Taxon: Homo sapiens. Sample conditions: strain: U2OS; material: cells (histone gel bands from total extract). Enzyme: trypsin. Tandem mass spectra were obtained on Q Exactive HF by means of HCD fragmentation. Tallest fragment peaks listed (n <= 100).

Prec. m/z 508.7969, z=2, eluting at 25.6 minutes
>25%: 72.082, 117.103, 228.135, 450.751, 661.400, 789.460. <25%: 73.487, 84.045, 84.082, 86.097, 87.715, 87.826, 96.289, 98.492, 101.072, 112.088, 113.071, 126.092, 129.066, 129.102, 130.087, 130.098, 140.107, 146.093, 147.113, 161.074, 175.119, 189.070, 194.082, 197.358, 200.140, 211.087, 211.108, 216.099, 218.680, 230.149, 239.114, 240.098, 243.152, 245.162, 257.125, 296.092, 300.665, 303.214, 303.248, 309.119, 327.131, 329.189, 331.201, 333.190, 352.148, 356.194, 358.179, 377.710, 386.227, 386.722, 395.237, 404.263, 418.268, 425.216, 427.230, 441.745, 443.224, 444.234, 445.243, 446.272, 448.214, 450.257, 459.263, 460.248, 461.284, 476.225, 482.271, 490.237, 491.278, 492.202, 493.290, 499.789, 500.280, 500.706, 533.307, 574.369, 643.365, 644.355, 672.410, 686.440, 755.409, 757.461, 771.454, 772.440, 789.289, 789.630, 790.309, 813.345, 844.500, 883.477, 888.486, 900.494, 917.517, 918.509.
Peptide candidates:
1. VQQSLGTRK - 99%
Modified residues: none
Monoisotopic mass: 1015.5774 Da
Precursor error: +1.8 ppm
Bonds covered: 8 of 8
Protein match: eIF5-mimic protein 1 (BZW2, Q9Y6E2)
Position in protein: 248-256
Precursor neutral mass: 1015.579 Da
Order not fixed by the main ion series: none
Assignments:
* 147.113 = y1
* 303.214 = y2
* 404.263 = y3
* 461.284 = y4
* 574.369 = y5
* 661.400 = y6
* 331.201 = y6^2
* 789.460 = y7
* 395.237 = y7^2
* 917.517 = y8
* 459.263 = y8^2
* 228.135 = b2
* 356.194 = b3
* 443.224 = b4
* 129.102 = y1-H2O
* 130.087 = y1-NH3
* 771.454 = y7-H2O
* 772.440 = y7-NH3
* 386.227 = y7-H2O^2
* 386.722 = y7-NH3^2
* 900.494 = y8-NH3
* 450.257 = y8-H2O^2
* 450.751 = y8-NH3^2
* 211.108 = b2-NH3
* 425.216 = b4-H2O
* 427.230 = b8-NH3^2
* 200.140 = a2
* 499.789 = prec-H2O^2
* 500.280 = prec-NH3^2
* 216.099 = int. QS
* 257.125 = int. QQ
* 72.082 = imm. V
* 84.045 = imm. Q-NH3
* 84.082 = imm. K-NH3
* 86.097 = imm. L/I
* 101.072 = imm. Q
* 112.088 = imm. R-NH3